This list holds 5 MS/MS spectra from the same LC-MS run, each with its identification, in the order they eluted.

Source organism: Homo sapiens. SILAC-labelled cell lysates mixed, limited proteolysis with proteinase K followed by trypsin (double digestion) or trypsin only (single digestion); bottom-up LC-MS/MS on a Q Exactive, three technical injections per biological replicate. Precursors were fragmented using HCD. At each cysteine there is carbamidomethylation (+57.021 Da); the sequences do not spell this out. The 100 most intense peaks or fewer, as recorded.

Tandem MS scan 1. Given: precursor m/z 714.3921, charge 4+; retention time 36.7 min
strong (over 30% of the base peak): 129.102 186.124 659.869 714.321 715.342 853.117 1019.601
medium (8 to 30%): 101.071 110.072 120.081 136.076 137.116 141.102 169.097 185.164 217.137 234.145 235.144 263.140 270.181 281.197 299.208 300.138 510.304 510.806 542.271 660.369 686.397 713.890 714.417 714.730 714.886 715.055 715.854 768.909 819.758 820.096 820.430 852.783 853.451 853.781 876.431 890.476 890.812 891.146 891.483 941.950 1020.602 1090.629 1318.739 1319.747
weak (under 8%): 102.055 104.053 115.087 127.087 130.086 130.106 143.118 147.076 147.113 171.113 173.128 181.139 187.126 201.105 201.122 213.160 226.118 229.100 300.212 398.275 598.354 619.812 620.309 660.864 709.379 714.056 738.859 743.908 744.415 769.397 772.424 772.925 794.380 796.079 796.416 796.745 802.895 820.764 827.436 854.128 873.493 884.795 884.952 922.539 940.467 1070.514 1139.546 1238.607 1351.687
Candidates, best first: {"GKIVAERPGTNSTGPAPMAPPRAPGPLSK": "good, 90%"}
Monoisotopic mass: 2853.5283 Da | Backbone bonds with an ion: 13 of 28 | Neutral mass: 2853.539 Da
Annotated peaks:
147.113,y1
234.145,y2
922.539,y9
1019.601,y10
510.304,y10 2+
1090.629,y11
1318.739,y13
659.869,y13 2+
743.908,y15 2+
772.424,y16 2+
796.079,y24 3+
819.758,y25 3+
852.783,y26 3+
890.476,y27 3+
186.124,b2
299.208,b3
398.275,b4
598.354,b6
768.909,b16 2+
129.102,y1-H2O
130.086,y1-NH3
169.097,b2-NH3
281.197,b3-H2O
141.102,b3-H2O 2+
1351.687,b14-NH3
226.118,internal-GPA
300.138,internal-APM
102.055,Imm-E
104.053,Imm-M
130.106,y1-H2O iso1
187.126,b2 iso1
300.212,b3 iso1
510.806,y10 2+ iso1
660.369,y13 2+ iso1
744.415,y15 2+ iso1
772.925,y16 2+ iso1
796.416,y24 3+ iso1
796.745,y24 3+ iso2
820.096,y25 3+ iso1
820.430,y25 3+ iso2
820.764,y25 3+ iso3
853.117,y26 3+ iso1
853.451,y26 3+ iso2
853.781,y26 3+ iso3
890.812,y27 3+ iso1
891.146,y27 3+ iso2
891.483,y27 3+ iso3
1020.602,y10 iso1
1319.747,y13 iso1

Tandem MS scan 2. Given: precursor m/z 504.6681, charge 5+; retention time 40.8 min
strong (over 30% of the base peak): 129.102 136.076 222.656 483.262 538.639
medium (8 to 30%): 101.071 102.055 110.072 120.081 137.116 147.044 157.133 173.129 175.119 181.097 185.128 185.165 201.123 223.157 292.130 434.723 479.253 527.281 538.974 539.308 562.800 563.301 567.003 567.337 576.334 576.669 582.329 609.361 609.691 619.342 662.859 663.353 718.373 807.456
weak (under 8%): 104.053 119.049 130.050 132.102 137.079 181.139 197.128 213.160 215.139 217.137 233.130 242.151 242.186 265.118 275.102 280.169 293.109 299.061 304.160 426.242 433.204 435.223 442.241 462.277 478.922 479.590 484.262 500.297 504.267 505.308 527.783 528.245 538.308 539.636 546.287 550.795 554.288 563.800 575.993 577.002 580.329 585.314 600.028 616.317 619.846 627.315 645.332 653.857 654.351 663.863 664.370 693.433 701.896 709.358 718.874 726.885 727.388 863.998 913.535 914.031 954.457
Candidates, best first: {"YQIKYEELQSLAGKHGDDLRR": "firm, 99%"}
Monoisotopic mass: 2518.2928 Da | Backbone bonds with an ion: 11 of 20 | Neutral mass: 2518.304 Da
Annotated peaks:
175.119,y1
222.656,y3 2+
280.169,y4 2+
434.723,y7 2+
527.281,y9 2+
562.800,y10 2+
619.342,y11 2+
662.859,y12 2+
442.241,y12 3+
726.885,y13 2+
292.130,b2
954.457,b7
554.288,y10-NH3 2+
653.857,y12-H2O 2+
654.351,y12-NH3 2+
718.373,y13-NH3 2+
275.102,b2-NH3
242.151,internal-LAG
101.071,Imm-Q
102.055,Imm-E
110.072,Imm-H
136.076,Imm-Y
137.079,Imm-Y iso1
223.157,y3 2+ iso1
435.223,y7 2+ iso1
527.783,y9 2+ iso1
563.301,y10 2+ iso1
563.800,y10 2+ iso2
619.846,y11 2+ iso1
718.874,y13-NH3 2+ iso1
727.388,y13 2+ iso1

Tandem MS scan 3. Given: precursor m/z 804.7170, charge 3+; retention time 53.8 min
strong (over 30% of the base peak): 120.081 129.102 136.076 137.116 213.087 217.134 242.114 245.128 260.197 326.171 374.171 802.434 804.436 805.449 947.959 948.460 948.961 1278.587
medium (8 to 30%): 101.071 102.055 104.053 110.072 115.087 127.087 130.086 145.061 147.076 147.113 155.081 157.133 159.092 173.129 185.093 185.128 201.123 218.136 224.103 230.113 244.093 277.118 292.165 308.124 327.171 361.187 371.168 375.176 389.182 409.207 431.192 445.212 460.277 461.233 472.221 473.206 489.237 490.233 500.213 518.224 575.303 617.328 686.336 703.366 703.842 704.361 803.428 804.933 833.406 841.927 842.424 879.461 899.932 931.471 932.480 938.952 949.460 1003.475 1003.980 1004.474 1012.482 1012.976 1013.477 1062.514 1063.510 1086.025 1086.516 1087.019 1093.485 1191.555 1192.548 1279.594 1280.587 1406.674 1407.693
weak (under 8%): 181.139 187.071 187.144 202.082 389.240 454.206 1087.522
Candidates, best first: {"SGPFEPDLYKSEMEVQDAELK": "firm, 99%"}
Monoisotopic mass: 2411.1203 Da | Backbone bonds with an ion: 17 of 20 | Neutral mass: 2411.129 Da
Annotated peaks:
147.113,y1
260.197,y2
389.240,y3
460.277,y4
575.303,y5
703.366,y6
802.434,y7
931.471,y8
1062.514,y9
1191.555,y10
1278.587,y11
1406.674,y12
703.842,y12 2+
841.927,y14 2+
947.959,y16 2+
1012.482,y17 2+
1086.025,y18 2+
145.061,b2
242.114,b3
389.182,b4
518.224,b5
129.102,y1-H2O
130.086,y1-NH3
686.336,y6-NH3
833.406,y14-NH3 2+
938.952,y16-H2O 2+
1003.475,y17-H2O 2+
224.103,b3-H2O
371.168,b4-H2O
500.213,b5-H2O
361.187,a4
490.233,a5
127.087,internal-GP-CO
155.081,internal-GP
185.093,internal-PD-CO
187.071,internal-DA
213.087,internal-PD
217.134,internal-PF-CO
244.093,internal-QD
245.128,internal-PF
277.118,internal-FE
292.165,internal-YK
326.171,internal-PDL
374.171,internal-PFE
431.192,internal-GPFE
489.237,internal-PDLY
617.328,internal-PDLYK
704.361,internal-PDLYKS
101.071,Imm-Q
102.055,Imm-E
104.053,Imm-M
120.081,Imm-F
136.076,Imm-Y
218.136,internal-PF-CO iso1
327.171,internal-PDL iso1
375.176,internal-PFE iso1
842.424,y14 2+ iso1
932.480,y8 iso1
948.460,y16 2+ iso1
948.961,y16 2+ iso2
949.460,y16 2+ iso3
1003.980,y17-H2O 2+ iso1
1004.474,y17-H2O 2+ iso2
1012.976,y17 2+ iso1
1013.477,y17 2+ iso2
1063.510,y9 iso1
1192.548,y10 iso1
1279.594,y11 iso1
1280.587,y11 iso2

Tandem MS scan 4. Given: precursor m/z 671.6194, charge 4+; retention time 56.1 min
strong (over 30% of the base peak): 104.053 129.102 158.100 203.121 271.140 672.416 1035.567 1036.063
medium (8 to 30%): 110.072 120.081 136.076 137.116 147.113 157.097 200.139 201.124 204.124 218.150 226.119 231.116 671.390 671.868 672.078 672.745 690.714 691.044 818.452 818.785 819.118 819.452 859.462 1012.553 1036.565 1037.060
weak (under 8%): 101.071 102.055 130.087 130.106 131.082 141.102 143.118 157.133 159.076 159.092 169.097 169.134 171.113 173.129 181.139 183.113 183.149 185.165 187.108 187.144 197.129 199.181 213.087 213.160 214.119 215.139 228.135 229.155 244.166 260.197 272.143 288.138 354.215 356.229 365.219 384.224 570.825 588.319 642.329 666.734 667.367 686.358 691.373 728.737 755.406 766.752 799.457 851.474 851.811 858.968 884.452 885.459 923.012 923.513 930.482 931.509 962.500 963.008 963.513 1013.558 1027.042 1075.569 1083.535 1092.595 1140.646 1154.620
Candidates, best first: {"MVGVNLPQKAGGFLMKKELNYFAK": "firm, 99%"}
Monoisotopic mass: 2682.4390 Da | Backbone bonds with an ion: 14 of 23 | Neutral mass: 2682.448 Da
Annotated peaks:
147.113,y1
218.150,y2
365.219,y3
183.113,y3 2+
642.329,y5
755.406,y6
884.452,y7
1012.553,y8
1140.646,y9
570.825,y9 2+
858.968,y15 2+
923.012,y16 2+
1035.567,y18 2+
690.714,y18 3+
818.452,y22 3+
851.474,y23 3+
231.116,b2
288.138,b3
129.102,y1-H2O
130.087,y1-NH3
200.139,y2-H2O
201.124,y2-NH3
1027.042,y18-NH3 2+
203.121,a2
667.367,precursor-NH3 4+
157.097,internal-VG
214.119,internal-VN
226.119,internal-PQ
228.135,internal-NL
271.140,internal-GVN
354.215,internal-PQK
384.224,internal-GVNL
101.071,Imm-Q
102.055,Imm-E
104.053,Imm-M
120.081,Imm-F
136.076,Imm-Y
130.106,y1-H2O iso1
204.124,a2 iso1
272.143,internal-GVN iso1
691.044,y18 3+ iso1
691.373,y18 3+ iso2
818.785,y22 3+ iso1
819.118,y22 3+ iso2
819.452,y22 3+ iso3
851.811,y23 3+ iso1
859.462,y15 2+ iso1
885.459,y7 iso1
923.513,y16 2+ iso1
1013.558,y8 iso1
1036.063,y18 2+ iso1
1036.565,y18 2+ iso2
1037.060,y18 2+ iso3

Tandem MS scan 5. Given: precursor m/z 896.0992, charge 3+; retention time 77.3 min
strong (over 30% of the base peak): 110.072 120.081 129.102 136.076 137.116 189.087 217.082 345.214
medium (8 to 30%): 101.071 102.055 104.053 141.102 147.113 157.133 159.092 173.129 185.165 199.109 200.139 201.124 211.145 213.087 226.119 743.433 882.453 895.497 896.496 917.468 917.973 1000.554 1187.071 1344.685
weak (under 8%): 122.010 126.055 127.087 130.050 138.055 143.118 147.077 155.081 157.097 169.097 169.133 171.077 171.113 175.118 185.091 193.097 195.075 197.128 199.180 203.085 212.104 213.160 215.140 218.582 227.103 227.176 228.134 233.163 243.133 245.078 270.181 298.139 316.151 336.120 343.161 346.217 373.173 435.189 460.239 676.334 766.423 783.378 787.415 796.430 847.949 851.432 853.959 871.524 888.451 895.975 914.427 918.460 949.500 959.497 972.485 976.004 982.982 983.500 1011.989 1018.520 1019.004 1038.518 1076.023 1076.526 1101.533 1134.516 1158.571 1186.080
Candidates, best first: {"SEVGYDAMAGDFVNMVEKGIIDPTK": "firm, 99%"}
Monoisotopic mass: 2685.2666 Da | Backbone bonds with an ion: 13 of 24 | Neutral mass: 2685.276 Da
Annotated peaks:
147.113,y1
345.214,y3
460.239,y4
743.433,y7
871.524,y8
1000.554,y9
917.468,y17 2+
982.982,y18 2+
1018.520,y19 2+
1076.023,y20 2+
1186.080,y22 2+
217.082,b2
316.151,b3
373.173,b4
129.102,y1-H2O
787.415,y14-NH3 2+
298.139,b3-H2O
189.087,a2
143.118,internal-GI-CO
157.097,internal-VG
171.113,internal-GI
185.091,internal-DP-CO
199.109,internal-PT
199.180,internal-II-CO
203.085,internal-AM
213.087,internal-DP
227.176,internal-II
336.120,internal-GYD
435.189,internal-VGYD
102.055,Imm-E
104.053,Imm-M
120.081,Imm-F
136.076,Imm-Y
346.217,y3 iso1
917.973,y17 2+ iso1
1076.526,y20 2+ iso1